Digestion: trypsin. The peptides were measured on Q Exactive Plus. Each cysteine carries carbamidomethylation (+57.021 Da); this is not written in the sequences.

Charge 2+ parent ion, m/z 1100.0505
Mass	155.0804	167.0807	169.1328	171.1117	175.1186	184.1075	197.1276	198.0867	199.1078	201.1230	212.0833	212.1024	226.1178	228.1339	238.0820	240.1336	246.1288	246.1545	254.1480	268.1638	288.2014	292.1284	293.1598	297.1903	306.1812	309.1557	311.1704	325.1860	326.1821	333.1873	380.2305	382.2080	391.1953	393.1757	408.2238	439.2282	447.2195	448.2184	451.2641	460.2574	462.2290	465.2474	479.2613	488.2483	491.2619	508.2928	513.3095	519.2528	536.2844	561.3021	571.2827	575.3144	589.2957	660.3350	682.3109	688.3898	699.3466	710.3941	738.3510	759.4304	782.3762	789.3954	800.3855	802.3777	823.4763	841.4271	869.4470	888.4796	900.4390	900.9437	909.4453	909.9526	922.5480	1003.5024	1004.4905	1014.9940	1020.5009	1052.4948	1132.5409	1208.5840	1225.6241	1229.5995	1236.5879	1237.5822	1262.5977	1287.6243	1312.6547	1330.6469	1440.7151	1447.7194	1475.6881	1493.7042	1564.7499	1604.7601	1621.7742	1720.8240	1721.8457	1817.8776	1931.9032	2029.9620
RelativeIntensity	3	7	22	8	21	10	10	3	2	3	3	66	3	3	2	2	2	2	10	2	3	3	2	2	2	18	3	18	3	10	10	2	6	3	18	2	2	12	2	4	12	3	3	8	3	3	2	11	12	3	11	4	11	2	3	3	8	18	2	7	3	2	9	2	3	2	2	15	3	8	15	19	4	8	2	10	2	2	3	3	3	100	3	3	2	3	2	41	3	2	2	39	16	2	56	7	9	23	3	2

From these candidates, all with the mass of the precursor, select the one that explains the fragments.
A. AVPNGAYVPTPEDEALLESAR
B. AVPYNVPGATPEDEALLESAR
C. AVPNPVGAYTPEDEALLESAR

Answer: C

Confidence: near certain
Explained peaks: 169.1328 is int(VP-CO); 171.1117 is b2; 175.1186 is y1; 184.1075 is int(PN-CO); 197.1276 is int(VP); 199.1078 is int(TP); 212.1024 is int(PN); 228.1339 is int(VGA); 246.1545 is y2; 254.1480 is int(PVG); 268.1638 is b3; 292.1284 is int(GAY); 309.1557 is int(PNP); 311.1704 is int(VPN); 325.1860 is int(PVGA); 333.1873 is y3; 382.2080 is b4; 391.1953 is int(VGAY); 393.1757 is int(GAYT); 408.2238 is int(VPNP); 451.2641 is a5; 462.2290 is y4; 465.2474 is int(PNPVG); 479.2613 is b5; 488.2483 is int(PVGAY); 536.2844 is int(PNPVGA); 561.3021 is b6-NH3; 575.3144 is y5; 589.2957 is int(PVGAYT); 688.3898 is y6; 738.3510 is y13-H2O++; 759.4304 is y7; 802.3777 is y15-H2O++; 869.4470 is b9; 888.4796 is y8; 900.4390 is y17-H2O++; 900.9437 is y17-NH3++; 909.4453 is y17++; 909.9526 is y17++ M+1; 1003.5024 is y9; 1014.9940 is y19++; 1132.5409 is y10; 1229.5995 is y11; 1312.6547 is y12-H2O; 1330.6469 is y12; 1475.6881 is y13-H2O; 1493.7042 is y13; 1564.7499 is y14; 1604.7601 is y15-NH3; 1621.7742 is y15; 1720.8240 is y16; 1817.8776 is y17; 1931.9032 is y18